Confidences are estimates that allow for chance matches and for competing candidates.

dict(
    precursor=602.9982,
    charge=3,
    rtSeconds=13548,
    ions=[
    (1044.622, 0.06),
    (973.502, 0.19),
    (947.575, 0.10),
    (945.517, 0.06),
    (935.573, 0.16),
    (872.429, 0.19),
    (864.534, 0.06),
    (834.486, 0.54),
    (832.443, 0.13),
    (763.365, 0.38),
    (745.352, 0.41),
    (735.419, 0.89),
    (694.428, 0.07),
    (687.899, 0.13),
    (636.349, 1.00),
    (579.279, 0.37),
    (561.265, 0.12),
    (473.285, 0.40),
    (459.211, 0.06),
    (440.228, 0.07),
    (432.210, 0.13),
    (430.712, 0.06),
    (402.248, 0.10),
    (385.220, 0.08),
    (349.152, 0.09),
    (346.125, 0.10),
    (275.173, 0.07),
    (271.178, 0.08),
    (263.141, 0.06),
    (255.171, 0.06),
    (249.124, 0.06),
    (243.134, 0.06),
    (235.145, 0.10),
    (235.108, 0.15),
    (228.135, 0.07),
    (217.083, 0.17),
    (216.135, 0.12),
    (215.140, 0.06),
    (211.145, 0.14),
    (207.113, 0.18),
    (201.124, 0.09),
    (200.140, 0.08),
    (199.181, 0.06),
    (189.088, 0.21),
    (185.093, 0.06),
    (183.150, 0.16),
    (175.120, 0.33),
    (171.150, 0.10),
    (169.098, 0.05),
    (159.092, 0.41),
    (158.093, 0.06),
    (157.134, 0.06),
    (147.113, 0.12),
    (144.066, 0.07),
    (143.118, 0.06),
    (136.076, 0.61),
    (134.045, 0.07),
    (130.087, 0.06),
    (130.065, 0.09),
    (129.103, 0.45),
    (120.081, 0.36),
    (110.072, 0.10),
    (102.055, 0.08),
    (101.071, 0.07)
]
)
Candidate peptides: {"DTSKFPSPLVVYANIR": "high, 99%"}
PTMs: none
Formula: C83H131N21O24
Error: +2.9 ppm
Explained intensity: 71%
Cleavages seen: 11 of 15
Annotation: {"120.081": "imm(F)", "136.076": "imm(Y)", "158.093": "y1-NH3", "175.120": "y1", "183.150": "internal PL-CO", "185.093": "internal PS", "189.088": "a2", "200.140": "internal NI-CO", "207.113": "internal YA-CO", "211.145": "internal PL", "216.135": "internal SK", "217.083": "b2", "228.135": "internal NI", "235.108": "internal YA", "235.145": "internal VY-CO", "263.141": "internal VY", "271.178": "y2-NH3", "349.152": "internal YAN", "385.220": "y3-NH3", "402.248": "y3", "430.712": "b8^2", "432.210": "b4", "473.285": "y4", "561.265": "b5-H2O", "579.279": "b5", "636.349": "y5", "735.419": "y6", "745.352": "b7-H2O", "763.365": "b7", "834.486": "y7", "947.575": "y8", "973.502": "b9", "1044.622": "y9"}

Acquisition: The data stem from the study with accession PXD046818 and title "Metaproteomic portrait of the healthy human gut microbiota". Sample details: organism: human gut metagenome; material: feces; clinical group: healthy. For digestion, trypsin was used. MS2 spectra: HCD, acquired on orbitrap.